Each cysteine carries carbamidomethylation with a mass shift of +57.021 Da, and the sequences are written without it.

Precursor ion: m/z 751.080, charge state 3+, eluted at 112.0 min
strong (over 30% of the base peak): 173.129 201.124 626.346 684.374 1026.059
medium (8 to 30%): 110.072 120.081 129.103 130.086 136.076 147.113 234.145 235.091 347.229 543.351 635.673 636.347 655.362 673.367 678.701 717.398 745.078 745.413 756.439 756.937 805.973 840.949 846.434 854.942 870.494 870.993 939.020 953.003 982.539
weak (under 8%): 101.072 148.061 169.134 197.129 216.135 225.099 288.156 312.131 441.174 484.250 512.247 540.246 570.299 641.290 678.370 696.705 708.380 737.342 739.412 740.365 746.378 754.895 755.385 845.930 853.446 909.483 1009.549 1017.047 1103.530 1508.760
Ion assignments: 147.113 y1 +K | 234.145 y2 +S | 347.229 y3 +L | 543.351 y5 +PV | 756.439 y13^2+ | 805.973 y14^2+ +V | 870.494 y15^2+ +E | 939.020 y16^2+ +H | 982.539 y17^2+ +S | 655.362 y17^3+ | 1026.059 y18^2+ +S | 684.374 y18^3+ | 717.398 y19^3+ +V | 201.124 b2 +TV | 288.156 b3 +S | 512.247 b5 +SH | 641.290 b6 +E | 740.365 b7 +V | 854.942 b15^2+ | 953.003 b17^2+ +PV | 1009.549 b18^2+ +L | 129.103 y1-H2O | 130.086 y1-NH3 | 216.135 y2-H2O | 1017.047 y18-H2O^2+ | 845.930 b15-H2O^2+ | 846.434 b15-NH3^2+ | 173.129 a2 | 484.250 a5 | 745.078 precursor-H2O^3+ | 169.134 internal PV-CO | 197.129 internal PV | 225.099 internal SH | 312.131 internal SSH | 441.174 internal SSHE | 101.072 imm Q | 110.072 imm H | 120.081 imm F | 745.413 precursor-H2O^3+ isotope | 756.937 y13^2+ isotope | 870.993 y15^2+ isotope
Suggested sequence: TVSSHEVFLQRLSSHPVLSK, 99%
Molecular formula: C100H163N29O30
Protein match: Sorting nexin-5 (SNX5, Q9Y5X3)
Taxon: Homo sapiens
Precursor neutral mass: 2250.218 Da
Residues whose order the peaks leave open: F8-H15, P16-V17

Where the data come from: Source organism: Homo sapiens. Conditions of this sample: method: Q Exactive, LC-MS/MS. The proteins underwent trypsin digestion. Ions fragmented via HCD.